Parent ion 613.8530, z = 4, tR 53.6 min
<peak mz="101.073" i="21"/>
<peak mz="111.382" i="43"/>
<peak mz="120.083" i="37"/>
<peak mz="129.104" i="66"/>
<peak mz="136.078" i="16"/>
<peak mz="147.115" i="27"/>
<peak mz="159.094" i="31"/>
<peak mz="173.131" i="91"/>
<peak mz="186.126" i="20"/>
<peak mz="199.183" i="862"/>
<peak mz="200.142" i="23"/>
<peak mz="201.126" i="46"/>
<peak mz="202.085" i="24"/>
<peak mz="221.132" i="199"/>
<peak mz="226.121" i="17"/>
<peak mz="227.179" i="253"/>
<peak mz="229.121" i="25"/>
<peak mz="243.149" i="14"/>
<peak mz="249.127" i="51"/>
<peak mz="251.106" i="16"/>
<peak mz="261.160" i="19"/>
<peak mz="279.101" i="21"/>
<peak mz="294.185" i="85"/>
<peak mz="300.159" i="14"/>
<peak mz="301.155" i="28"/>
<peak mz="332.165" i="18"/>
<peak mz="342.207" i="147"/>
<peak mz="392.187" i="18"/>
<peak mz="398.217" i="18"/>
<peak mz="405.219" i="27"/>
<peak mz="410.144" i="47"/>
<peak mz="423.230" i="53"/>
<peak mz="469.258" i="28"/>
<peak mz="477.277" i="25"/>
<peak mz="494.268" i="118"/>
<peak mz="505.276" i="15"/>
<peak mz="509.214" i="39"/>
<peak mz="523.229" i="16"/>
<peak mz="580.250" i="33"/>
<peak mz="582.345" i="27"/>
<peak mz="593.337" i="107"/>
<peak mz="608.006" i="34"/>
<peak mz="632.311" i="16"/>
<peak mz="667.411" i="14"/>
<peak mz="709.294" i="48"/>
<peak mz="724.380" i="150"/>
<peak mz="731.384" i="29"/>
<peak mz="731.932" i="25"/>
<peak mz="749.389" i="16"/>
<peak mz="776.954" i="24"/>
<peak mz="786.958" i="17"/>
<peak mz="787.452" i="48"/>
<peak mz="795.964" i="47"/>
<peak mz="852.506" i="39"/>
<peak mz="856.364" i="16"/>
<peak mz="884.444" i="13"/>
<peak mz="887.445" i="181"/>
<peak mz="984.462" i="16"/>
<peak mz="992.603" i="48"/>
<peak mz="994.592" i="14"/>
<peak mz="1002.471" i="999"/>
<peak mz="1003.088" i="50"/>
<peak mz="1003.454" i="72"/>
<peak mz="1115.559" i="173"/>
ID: TFTVSNVIQEVNKPTLVIAHNK (confidence 90%)
Mods: none
Elemental formula: C110H182N30O33
Theoretical neutral mass: 2451.3486 Da
Precursor mass error: +14.0 ppm
Intensity explained: 17%
Bond coverage: 11 of 21
Measured neutral mass: 2451.383 Da
Matched peaks: 101.073: imm Q, 120.083: imm F, 129.104: y1-H2O, 147.115: y1, 221.132: a2, 243.149: y2-H2O, 249.127: b2, 261.160: y2, 332.165: b3-H2O, 398.217: y3, 469.258: y4, 582.345: y5, 632.311: b6-H2O, 667.411: y12^2, 731.384: b7-H2O, 731.932: y13^2, 749.389: b7, 786.958: y14-H2O^2, 787.452: y14-NH3^2, 795.964: y14^2, 852.506: y15^2, 992.603: y9

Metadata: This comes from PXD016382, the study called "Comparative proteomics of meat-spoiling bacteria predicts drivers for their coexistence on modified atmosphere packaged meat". Sample conditions: material: bacterial cells; medium: meat simulation medium; time: exponential growth phase. Enzymatic digestion was performed using trypsin. Fragmentation was carried out by HCD, with Q Exactive HF-X as the instrument.